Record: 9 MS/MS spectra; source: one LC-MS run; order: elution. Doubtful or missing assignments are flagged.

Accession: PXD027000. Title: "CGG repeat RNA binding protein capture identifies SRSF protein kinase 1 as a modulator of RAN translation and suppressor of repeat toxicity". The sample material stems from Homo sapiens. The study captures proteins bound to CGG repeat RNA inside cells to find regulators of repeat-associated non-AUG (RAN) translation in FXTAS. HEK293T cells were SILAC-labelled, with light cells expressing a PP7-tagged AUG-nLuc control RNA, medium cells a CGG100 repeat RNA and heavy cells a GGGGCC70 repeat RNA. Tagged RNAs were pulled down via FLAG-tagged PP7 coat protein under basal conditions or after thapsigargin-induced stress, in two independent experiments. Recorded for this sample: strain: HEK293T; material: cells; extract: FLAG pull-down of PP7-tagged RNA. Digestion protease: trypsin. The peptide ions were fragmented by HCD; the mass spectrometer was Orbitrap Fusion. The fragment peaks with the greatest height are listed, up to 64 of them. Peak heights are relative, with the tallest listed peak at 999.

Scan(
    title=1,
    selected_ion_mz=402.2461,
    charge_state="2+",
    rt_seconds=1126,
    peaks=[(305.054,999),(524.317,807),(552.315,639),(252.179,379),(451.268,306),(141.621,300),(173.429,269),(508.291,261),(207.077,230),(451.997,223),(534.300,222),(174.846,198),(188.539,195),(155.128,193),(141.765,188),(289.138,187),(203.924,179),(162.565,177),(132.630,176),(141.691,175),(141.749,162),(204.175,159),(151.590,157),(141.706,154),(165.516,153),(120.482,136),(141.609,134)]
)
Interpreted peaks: {"y1": 155.13, "y2": 252.18, "b4": 451.27, "a5": 524.32, "b5-H2O": 534.30, "b5": 552.32}
Candidates, best first:
1) VR[+10.0083]GQTPK[+8.0142]	firm, 98%
Theoretical neutral mass: 802.4780 Da
Share of listed intensity explained: 35%
Protein match: Ubiquitin-like FUBI-ribosomal protein eS30 fusion protein (FAU, P62861)
Precursor neutral mass: 802.478 Da

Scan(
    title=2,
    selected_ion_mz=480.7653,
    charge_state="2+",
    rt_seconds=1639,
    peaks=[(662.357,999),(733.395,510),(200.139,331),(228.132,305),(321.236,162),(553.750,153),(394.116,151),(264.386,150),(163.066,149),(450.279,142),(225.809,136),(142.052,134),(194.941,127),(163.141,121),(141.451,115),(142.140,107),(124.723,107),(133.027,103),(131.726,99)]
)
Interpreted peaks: {"a2": 200.14, "b2": 228.13, "y2": 321.24, "y3": 450.28, "y5": 662.36, "y6": 733.40}
Candidates, best first:
1) NLAPDEK[+8.0142]R[+10.0083]	firm, 99%
Theoretical neutral mass: 959.5155 Da
Share of listed intensity explained: 60%
Protein match: Luc7-like protein 3 (LUC7L3, O95232)
Precursor neutral mass: 959.516 Da

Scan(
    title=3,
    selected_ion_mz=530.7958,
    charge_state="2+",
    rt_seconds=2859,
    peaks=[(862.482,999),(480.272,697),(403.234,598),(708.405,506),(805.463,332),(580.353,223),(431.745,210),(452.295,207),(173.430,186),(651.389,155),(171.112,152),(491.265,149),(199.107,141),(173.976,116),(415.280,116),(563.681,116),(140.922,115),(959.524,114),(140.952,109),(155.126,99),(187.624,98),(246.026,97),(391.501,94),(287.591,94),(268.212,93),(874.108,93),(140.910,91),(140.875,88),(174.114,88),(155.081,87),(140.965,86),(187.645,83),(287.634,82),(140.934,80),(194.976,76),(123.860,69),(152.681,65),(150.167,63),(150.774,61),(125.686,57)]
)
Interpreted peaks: {"int(PG)": 155.08, "a2": 171.11, "b2": 199.11, "y8(2+)": 403.23, "y9(2+)": 431.75, "y4": 452.30, "y10(2+)": 480.27, "y5": 580.35, "y6": 651.39, "y7": 708.41, "y8": 805.46, "y9": 862.48, "y10": 959.52}
Candidates, best first:
1) TPGPGAQSALR[+6.0201]	firm, 99%
Theoretical neutral mass: 1059.5768 Da
Share of listed intensity explained: 63%
Protein match: Small ribosomal subunit protein uS11 (RPS14, P62263)
Precursor neutral mass: 1059.577 Da

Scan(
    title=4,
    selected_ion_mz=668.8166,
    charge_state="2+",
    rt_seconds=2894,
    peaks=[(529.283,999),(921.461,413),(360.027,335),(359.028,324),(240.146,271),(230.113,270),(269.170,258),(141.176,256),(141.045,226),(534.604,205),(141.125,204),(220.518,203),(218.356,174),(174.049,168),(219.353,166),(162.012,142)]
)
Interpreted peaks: {"y2": 269.17, "y4": 529.28, "y7": 921.46}
Candidates, best first:
1) ADTQTYQPYNK[+8.0142]	fair, 75%
Precursor neutral mass: 1335.619 Da

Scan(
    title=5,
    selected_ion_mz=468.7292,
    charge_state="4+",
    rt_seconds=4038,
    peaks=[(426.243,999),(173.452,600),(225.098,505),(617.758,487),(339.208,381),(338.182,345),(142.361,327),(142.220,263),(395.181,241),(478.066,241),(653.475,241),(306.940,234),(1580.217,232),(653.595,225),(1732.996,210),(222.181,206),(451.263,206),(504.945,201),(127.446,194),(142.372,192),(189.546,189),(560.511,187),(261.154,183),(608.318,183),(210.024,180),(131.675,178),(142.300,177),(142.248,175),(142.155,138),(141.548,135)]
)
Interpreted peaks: {"b2": 225.10, "b3": 338.18, "y3": 339.21, "y4": 426.24, "b4": 451.26, "b10(2+)": 617.76}
Candidates, best first:
1) SHLLNC[+57.0215]C[+57.0215]PHDVLSGTR[+6.0201]	good, 90%
Theoretical neutral mass: 1870.8874 Da
Share of listed intensity explained: 35%
Protein match: Putative RNA-binding protein Luc7-like 2 (LUC7L2, Q9Y383)
Precursor neutral mass: 1870.888 Da

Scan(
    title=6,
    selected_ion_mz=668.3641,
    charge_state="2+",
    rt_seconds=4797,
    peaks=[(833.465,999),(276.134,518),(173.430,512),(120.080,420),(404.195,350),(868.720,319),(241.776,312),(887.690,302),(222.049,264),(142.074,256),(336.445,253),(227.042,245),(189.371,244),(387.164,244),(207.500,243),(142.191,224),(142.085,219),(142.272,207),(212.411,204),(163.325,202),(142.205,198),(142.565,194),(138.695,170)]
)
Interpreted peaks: {"imm. F": 120.08, "b2": 276.13, "b3-NH3": 387.16, "b3": 404.20, "y8": 833.47}
Candidates, best first:
1) FQQVPTDALANK[+4.0251]	fair, 70%
Precursor neutral mass: 1334.714 Da

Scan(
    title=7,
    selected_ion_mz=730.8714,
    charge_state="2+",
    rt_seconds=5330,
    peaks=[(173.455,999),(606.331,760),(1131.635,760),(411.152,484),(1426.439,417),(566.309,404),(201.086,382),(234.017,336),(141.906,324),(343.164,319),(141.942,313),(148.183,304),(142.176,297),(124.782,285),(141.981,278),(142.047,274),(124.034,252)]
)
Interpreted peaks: {"b2": 201.09, "y11(2+)": 566.31, "y6": 606.33, "y11": 1131.64}
Candidates, best first:
1) AEEPSDLIGPEAPK[+8.0142]	tentative, 40%
Precursor neutral mass: 1459.728 Da

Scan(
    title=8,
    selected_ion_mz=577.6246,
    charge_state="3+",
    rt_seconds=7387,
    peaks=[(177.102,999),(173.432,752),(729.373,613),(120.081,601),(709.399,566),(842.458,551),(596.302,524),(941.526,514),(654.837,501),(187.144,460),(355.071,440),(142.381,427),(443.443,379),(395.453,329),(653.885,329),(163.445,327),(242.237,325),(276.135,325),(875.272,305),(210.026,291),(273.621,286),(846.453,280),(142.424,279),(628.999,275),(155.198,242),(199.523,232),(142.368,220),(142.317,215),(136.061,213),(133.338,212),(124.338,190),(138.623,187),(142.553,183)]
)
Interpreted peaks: {"imm. F": 120.08, "a2": 177.10, "b3": 276.14, "y11(2+)": 654.84, "y6": 709.40, "y7": 846.45}
Candidates, best first:
1) GFAFVEFSHLQDATR[+6.0201]	good, 90%
Theoretical neutral mass: 1729.8519 Da
Share of listed intensity explained: 26%
Protein match: RNA-binding protein 10 (RBM10, P98175)
Precursor neutral mass: 1729.852 Da

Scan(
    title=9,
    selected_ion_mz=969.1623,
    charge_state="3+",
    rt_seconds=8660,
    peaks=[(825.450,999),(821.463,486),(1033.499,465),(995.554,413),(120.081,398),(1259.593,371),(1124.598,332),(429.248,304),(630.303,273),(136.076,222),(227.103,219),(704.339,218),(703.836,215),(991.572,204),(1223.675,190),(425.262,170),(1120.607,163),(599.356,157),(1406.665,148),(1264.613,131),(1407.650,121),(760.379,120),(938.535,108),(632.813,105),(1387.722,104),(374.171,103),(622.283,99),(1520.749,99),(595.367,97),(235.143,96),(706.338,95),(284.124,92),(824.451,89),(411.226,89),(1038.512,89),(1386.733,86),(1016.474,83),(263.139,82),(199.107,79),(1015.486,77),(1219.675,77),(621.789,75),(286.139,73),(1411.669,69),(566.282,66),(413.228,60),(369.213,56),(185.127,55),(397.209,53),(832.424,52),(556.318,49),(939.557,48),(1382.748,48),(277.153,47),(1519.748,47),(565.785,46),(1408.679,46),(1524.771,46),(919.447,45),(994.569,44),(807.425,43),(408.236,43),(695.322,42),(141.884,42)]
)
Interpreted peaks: {"imm. F": 120.08, "imm. Y": 136.08, "y1": 185.13, "int(PE-CO)": 199.11, "int(PE)": 227.10, "int(YV-CO)": 235.14, "int(YV)": 263.14, "int(LY)": 277.15, "int(PEG)": 284.12, "int(VEG)": 286.14, "int(PEF)": 374.17, "int(EGLP)": 397.21, "y7(2+)": 413.23, "y3": 429.25, "b5": 556.32, "y5": 599.36, "y7": 825.45, "b7": 832.42, "y8": 938.54, "y9": 995.55, "b9-H2O": 1015.49, "b9-NH3": 1016.47, "b9": 1033.50, "y10": 1124.60, "y11": 1223.68, "b11": 1259.59, "y12": 1386.73, "b12": 1406.67, "b13": 1519.75}
Candidates, best first:
1) VPYPVFESNPEFLYVEGLPEGIPFR[+10.0083]	good, 95%
Theoretical neutral mass: 2904.4614 Da
Share of listed intensity explained: 59%
Protein match: General transcription factor II-I (GTF2I, P78347)
Precursor neutral mass: 2904.465 Da